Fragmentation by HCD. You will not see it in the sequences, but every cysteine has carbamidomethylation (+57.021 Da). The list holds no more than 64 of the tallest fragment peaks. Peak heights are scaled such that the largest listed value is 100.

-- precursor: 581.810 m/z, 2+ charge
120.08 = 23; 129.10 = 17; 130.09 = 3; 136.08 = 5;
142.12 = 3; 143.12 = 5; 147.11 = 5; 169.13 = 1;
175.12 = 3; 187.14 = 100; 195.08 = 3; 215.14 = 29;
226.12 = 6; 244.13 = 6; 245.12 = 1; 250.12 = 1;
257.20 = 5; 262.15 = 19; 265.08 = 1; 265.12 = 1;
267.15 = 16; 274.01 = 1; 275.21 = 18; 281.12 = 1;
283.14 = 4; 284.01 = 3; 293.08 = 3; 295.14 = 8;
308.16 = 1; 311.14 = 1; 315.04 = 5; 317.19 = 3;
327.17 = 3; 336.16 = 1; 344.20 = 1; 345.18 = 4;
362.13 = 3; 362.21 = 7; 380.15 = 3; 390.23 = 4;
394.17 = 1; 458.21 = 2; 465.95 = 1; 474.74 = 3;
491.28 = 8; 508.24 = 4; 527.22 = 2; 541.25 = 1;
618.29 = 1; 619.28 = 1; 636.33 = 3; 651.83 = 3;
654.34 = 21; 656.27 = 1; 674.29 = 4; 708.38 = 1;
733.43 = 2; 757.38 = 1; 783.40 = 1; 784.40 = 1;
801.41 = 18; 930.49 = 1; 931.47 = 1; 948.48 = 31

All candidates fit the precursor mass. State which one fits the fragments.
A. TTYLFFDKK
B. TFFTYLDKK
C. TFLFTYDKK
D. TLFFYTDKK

D. A count of matched b and y ions gives 3 for A, 3 for B, 6 for C and 10 for D.

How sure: secure, 99%
Marked peaks:
| m/z | ion |
|---|---|
| 120.08 | immonium F |
| 129.10 | y1-H2O+ |
| 130.09 | y1-NH3+ |
| 136.08 | immonium Y |
| 147.11 | y1+ |
| 187.14 | a2+ |
| 215.14 | b2+ |
| 244.13 | internal DK |
| 257.20 | y2-H2O+ |
| 265.12 | internal YT |
| 267.15 | internal FF-CO |
| 275.21 | y2+ |
| 283.14 | internal FY-CO |
| 295.14 | internal FF |
| 311.14 | internal FY |
| 327.17 | internal TDK-H2O |
| 344.20 | b3-H2O+ |
| 345.18 | internal TDK |
| 362.13 | internal YTD-H2O |
| 362.21 | b3+ |
| 380.15 | internal YTD |
| 390.23 | y3+ |
| 458.21 | internal FFY |
| 474.74 | y7++ |
| 491.28 | y4+ |
| 508.24 | internal YTDK |
| 527.22 | internal FYTD |
| 636.33 | y5-H2O+ |
| 654.34 | y5+ |
| 783.40 | y6-H2O+ |
| 801.41 | y6+ |
| 948.48 | y7+ |